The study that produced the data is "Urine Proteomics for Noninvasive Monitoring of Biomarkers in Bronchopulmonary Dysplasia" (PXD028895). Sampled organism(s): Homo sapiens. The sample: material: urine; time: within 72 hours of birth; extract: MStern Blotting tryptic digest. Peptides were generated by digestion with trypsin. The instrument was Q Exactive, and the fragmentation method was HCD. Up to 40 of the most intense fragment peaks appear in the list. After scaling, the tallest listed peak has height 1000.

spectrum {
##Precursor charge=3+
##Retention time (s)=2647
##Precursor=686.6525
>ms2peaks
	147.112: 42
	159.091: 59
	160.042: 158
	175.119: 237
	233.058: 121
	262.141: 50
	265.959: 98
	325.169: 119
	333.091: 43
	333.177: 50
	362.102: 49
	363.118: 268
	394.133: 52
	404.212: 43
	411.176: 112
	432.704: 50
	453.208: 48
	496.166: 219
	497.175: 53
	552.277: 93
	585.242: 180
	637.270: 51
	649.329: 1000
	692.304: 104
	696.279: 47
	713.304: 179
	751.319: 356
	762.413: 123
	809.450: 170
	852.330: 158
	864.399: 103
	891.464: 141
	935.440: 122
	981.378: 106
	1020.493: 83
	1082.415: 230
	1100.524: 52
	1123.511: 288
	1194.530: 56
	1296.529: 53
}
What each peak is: {"175.119": "y(1)", "453.208": "y(3)", "552.277": "y(4)", "649.329": "y(5)", "325.169": "y(5)²⁺", "762.413": "y(6)", "891.464": "y(7)", "1020.493": "y(8)", "1123.511": "y(9)", "1194.530": "y(10)", "411.176": "b(3)", "637.270": "b(5)", "751.319": "b(6)", "864.399": "b(7)", "432.704": "b(7)²⁺", "935.440": "b(8)", "1296.529": "b(11)", "233.058": "internal CE", "362.102": "internal CEE", "159.091": "Imm-W"}
Peptide candidates:
1. HSWPENLACEELPVYDR (firm)
Error: +2.1 ppm | Intensity explained: 59% | Bonds covered: 12 of 16 | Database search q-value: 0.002 | From protein: Secreted frizzled-related protein 3 (FRZB, Q92765) | Neutral mass: 2056.936 Da | Stretches of unproven order: H1-W3, P4-E5, Y15-D16